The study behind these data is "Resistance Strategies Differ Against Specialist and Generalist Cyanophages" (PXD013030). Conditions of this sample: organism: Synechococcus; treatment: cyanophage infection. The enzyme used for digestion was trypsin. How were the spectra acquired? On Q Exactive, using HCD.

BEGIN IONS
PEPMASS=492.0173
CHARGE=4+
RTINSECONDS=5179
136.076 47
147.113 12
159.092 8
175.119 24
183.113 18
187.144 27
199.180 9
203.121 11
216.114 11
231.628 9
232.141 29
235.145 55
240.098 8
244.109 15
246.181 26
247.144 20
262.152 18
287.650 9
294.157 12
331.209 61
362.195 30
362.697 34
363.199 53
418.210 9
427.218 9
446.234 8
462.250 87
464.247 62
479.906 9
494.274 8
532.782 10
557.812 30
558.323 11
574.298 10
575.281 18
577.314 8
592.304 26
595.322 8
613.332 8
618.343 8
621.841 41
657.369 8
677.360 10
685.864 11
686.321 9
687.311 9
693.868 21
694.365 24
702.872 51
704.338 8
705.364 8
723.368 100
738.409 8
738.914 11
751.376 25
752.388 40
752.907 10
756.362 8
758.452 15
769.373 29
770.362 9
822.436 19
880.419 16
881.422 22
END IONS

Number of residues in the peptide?
Residues: 19.

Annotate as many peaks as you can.
y1 175.119 | y2 232.141 | y3 331.209 | y4 462.250 | y4 2+ 231.628 | y6 618.343 | y7 705.364 | y11 2+ 557.812 | y12 2+ 621.841 | y13 2+ 685.864 | b3 294.157 | b5 494.274 | b6 595.322 | b7 2+ 362.195 | b10 2+ 532.782 | b14 2+ 702.872 | y12-NH3 2+ 613.332 | y13-NH3 2+ 677.360 | b6-H2O 577.314 | b14-H2O 2+ 693.868 | b14-NH3 2+ 694.365

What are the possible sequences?
VGHSLTQQGRPVSGVMVGR
Assignment confidence: 99%

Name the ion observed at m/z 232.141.
Ion: y2. m/z: 232.141. Corresponds to the last 2 residues (GR), charge 1+.

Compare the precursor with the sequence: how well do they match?
Calculated m/z: 492.0166; error: +1.4 ppm.